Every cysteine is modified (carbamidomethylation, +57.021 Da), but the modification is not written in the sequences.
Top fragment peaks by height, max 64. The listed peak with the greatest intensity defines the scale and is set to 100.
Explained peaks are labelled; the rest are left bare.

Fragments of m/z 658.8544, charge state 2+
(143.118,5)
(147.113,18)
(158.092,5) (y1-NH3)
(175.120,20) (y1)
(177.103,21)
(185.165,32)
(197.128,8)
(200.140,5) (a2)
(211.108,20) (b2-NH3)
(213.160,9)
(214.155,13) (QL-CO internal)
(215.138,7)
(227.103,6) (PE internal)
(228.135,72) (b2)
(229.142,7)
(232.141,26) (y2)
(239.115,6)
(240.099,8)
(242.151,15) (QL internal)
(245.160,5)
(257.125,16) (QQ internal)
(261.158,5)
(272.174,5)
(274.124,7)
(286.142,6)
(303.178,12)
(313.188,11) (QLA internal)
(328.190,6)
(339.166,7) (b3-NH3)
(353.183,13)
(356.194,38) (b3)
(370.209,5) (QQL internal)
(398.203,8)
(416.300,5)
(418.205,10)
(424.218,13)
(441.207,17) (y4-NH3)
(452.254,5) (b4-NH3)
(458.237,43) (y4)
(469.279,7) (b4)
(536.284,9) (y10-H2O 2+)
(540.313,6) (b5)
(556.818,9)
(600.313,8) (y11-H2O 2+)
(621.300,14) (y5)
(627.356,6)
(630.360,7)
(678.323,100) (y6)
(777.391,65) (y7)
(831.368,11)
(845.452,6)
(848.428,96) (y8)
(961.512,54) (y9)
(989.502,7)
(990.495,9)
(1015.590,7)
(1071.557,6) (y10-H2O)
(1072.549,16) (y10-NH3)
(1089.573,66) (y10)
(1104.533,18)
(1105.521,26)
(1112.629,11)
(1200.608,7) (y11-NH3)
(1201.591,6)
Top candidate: VQQLAVGYPEGR, probability 0.99
Modified residues: none
Molecular formula: C58H93N17O18
Calculated monoisotopic mass: 1315.6884 Da
Matched intensity: 70%
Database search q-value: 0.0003
Taxon: Bombyx mori
Observed mass: 1315.694 Da

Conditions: The sample was prepared from Bombyx mori. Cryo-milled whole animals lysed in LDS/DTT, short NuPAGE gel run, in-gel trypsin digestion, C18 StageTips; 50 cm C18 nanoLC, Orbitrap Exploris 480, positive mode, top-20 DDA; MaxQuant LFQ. Conditions of this sample: material: whole animal; time: pupa, day 3 post-pupation; stage: pupa. Protease: trypsin. Instrument: Orbitrap Exploris 480; fragmentation: HCD.